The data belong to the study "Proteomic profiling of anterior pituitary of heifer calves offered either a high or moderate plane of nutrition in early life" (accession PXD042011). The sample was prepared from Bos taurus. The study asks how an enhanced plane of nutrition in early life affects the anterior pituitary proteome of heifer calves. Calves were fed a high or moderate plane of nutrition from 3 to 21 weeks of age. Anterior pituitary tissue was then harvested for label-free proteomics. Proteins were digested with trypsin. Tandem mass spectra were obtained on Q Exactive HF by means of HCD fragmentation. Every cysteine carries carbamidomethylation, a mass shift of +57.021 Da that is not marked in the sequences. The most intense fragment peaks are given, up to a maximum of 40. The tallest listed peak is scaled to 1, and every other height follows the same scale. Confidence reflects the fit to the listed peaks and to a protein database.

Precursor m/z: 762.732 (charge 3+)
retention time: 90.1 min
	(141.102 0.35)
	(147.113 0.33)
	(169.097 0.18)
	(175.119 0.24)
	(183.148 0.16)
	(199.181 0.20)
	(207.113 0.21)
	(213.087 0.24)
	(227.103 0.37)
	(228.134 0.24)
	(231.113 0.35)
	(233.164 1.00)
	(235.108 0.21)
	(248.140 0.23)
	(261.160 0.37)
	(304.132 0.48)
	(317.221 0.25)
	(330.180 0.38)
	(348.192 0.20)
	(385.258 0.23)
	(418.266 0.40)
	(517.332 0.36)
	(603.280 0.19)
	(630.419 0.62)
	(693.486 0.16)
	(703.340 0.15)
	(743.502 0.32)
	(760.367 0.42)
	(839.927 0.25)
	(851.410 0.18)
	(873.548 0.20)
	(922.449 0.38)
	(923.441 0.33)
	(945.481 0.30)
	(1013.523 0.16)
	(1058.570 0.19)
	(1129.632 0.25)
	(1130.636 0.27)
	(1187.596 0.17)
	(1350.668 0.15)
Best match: FLSFIGGTLYEIGKPEMQQK (90%)
PTMs: none
Formula: C106H164N24O30S
Intensity explained: 36%
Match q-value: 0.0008
Source protein: S1 RNA-binding domain-containing protein 1 (SRBD1, G3N3X2)
Peak assignments: y1 147.113, int. IGG 228.134, a2 233.164, b2 261.160, b3-18 330.180, b3 348.192, y6 760.367, y15(2+) 839.927, y8 945.481, y18(2+) 1013.523, y9 1058.570, y10 1187.596, y11 1350.668